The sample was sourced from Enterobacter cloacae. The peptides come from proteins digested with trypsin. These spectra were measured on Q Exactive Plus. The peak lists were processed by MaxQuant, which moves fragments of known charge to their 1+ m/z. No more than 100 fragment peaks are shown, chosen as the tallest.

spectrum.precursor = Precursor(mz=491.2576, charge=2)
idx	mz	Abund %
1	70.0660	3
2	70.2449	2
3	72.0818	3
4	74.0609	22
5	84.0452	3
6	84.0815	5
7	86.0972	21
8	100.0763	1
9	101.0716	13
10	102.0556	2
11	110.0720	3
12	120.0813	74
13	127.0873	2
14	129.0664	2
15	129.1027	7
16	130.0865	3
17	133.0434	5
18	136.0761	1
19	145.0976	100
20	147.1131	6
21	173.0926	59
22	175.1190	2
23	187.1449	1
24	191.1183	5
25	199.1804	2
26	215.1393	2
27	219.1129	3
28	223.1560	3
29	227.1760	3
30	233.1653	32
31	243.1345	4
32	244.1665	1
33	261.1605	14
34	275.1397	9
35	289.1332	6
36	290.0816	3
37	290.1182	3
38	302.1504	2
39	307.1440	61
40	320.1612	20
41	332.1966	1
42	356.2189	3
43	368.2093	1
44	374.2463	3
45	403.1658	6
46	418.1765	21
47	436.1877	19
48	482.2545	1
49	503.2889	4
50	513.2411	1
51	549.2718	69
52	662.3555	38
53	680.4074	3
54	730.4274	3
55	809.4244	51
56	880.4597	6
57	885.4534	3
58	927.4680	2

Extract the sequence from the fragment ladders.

The precursor at m/z 491.2576 with charge 2+ has a neutral mass of 980.501 Da.

y series (read from the C-terminus; start 19.018, water plus a proton):
y1 147.1131: +128.0953 = K
y2 307.1440: +160.0309 = C(+57.02)
y3 436.1877: +129.0437 = E
y4 549.2718: +113.0841 = L/I
y5 662.3555: +113.0837 = L/I
y6 809.4244: +147.0689 = F
y7 880.4597: +71.0353 = A
Delta (MH+ - last y): 101.05 = T

The b-ion series, read from the N-terminus, with a start of 1.007 (one proton):
b2 173.0926: +172.0853 = a gap (could be A + T, in either order)
b3 320.1612: +147.0686 = F

The matched peptide is TAFILEC(+57.02)K, calculated mass 980.500 Da. Note that the steps do not separate L from I.

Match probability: 0.99
Labelled peaks: a2 at 145.0976; Imm-F at 120.0813; y4 at 549.2718; y2 at 307.1440; b2 at 173.0926; y6 at 809.4244; y5 at 662.3555; internal-FI-CO at 233.1653; a1 at 74.0609; y3-H2O at 418.1765; Imm-L/I at 86.0972; b3 at 320.1612; y3 at 436.1877; internal-FI at 261.1605; y4^2+ at 275.1397; y1-H2O at 129.1027; internal-LEC(+57.02) at 403.1658; y1 at 147.1131; y7 at 880.4597; y2-H2O at 289.1332; Imm-K-NH3 at 84.0815; internal-AF-CO at 191.1183; Imm-C(cam) at 133.0434; internal-FILE at 503.2889; internal-LE at 243.1345; internal-FIL at 374.2463; internal-IL at 227.1760; internal-EC(+57.02) at 290.0816; internal-AF at 219.1129; Imm-E-H2O at 84.0452; y2-NH3 at 290.1182; y1-NH3 at 130.0865; internal-ILE at 356.2189; b3-H2O at 302.1504; internal-IL-CO at 199.1804; internal-LE-CO at 215.1393; Imm-E at 102.0556; internal-AFI at 332.1966; p-H2O^2+ at 482.2545